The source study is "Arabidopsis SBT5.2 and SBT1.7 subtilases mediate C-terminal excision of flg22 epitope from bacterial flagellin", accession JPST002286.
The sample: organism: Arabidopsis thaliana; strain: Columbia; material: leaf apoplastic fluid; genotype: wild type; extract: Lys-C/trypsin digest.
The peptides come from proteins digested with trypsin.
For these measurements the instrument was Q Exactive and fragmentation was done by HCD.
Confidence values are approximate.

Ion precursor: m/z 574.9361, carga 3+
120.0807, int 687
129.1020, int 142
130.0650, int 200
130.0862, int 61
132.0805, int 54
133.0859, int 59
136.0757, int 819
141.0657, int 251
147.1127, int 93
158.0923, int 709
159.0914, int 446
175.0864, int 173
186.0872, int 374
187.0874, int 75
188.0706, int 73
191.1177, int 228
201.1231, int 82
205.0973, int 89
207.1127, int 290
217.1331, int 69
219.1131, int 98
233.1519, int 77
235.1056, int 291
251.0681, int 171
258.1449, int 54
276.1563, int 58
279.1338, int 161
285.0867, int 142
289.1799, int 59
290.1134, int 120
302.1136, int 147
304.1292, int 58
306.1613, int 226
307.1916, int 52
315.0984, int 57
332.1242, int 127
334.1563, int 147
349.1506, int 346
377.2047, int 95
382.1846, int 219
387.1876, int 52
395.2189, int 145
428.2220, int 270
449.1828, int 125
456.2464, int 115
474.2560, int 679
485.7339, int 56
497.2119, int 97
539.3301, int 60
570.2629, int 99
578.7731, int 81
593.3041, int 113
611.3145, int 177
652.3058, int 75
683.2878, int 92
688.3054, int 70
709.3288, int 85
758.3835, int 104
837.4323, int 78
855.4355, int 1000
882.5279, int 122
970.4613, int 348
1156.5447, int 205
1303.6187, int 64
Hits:
1) NAYAFWDPFHPTEK, very strong
PTMs: none
Chemical formula: C83H107N19O22
Monoisotopic mass: 1721.7838 Da
Mass error: +1.5 ppm
Explained intensity: 79%
Bond coverage: 12 of 13
Source protein: GDSL esterase/lipase At4g28780 (At4g28780, Q9SVU5)
Neutral mass: 1721.786 Da
Stretches of unproven order: N1-A2
Annotation:
147.1127: y1
276.1563: y2
377.2047: y3
474.2560: y4
611.3145: y5
306.1613: y5++
758.3835: y6
855.4355: y7
428.2220: y7++
970.4613: y8
485.7339: y8++
1156.5447: y9
578.7731: y9++
1303.6187: y10
652.3058: y10++
186.0872: b2
349.1506: b3
129.1020: y1-H2O
130.0862: y1-NH3
258.1449: y2-H2O
456.2464: y4-H2O
593.3041: y5-H2O
837.4323: y7-H2O
570.2629: y9-NH3++
332.1242: b3-NH3
158.0923: a2
191.1177: int. AF-CO
207.1127: int. AY-CO
219.1131: int. AF
235.1056: int. AY
302.1136: int. WD
334.1563: int. FW
382.1846: int. PFH
449.1828: int. FWD
497.2119: int. DPFH
709.3288: int. PFHPTE
120.0807: F immonium
136.0757: Y immonium
159.0914: W immonium